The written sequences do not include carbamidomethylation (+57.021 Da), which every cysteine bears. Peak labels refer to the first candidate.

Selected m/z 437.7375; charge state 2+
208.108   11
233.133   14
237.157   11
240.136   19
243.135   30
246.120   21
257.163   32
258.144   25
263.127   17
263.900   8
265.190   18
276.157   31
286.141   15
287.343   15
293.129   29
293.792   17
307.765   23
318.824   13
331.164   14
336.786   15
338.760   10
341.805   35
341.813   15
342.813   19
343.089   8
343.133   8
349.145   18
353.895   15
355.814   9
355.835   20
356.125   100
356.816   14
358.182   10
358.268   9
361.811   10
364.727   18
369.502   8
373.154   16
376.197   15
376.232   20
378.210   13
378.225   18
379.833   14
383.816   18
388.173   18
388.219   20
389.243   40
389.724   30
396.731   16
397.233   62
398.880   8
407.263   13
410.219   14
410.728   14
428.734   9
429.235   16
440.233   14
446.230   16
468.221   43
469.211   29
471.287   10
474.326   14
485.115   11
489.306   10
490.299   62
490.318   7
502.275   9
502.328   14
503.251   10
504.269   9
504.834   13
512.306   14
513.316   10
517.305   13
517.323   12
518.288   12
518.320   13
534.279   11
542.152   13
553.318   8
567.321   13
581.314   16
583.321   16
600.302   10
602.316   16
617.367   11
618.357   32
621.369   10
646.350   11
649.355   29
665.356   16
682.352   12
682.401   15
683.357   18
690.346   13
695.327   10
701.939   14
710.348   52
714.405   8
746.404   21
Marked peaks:
y2 276.157
y3 389.243
y4 502.328
y5 649.355
y6 746.404
b3 373.154
y2-18 258.144
b2-18 208.108
b3-17 356.125
b4-18 468.221
b4-17 469.211
b5-18 581.314
b6-18 710.348
precursor-18(2+) 428.734
int PM[+15.9949]I 358.182
First choice: QPM[+15.9949]ILEK
Chance of being right: 99%
Molecular formula: C38H67N9O12S
Theoretical neutral mass: 873.4630 Da
Error: -2.9 ppm
Matched intensity: 25%
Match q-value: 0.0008
Protein match: Elongation factor Tu, mitochondrial (TUFM, P49410)
Species: Bos taurus

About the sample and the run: The sample under study is from Bos taurus. Proteolysis: trypsin. Analysis was carried out on timsTOF.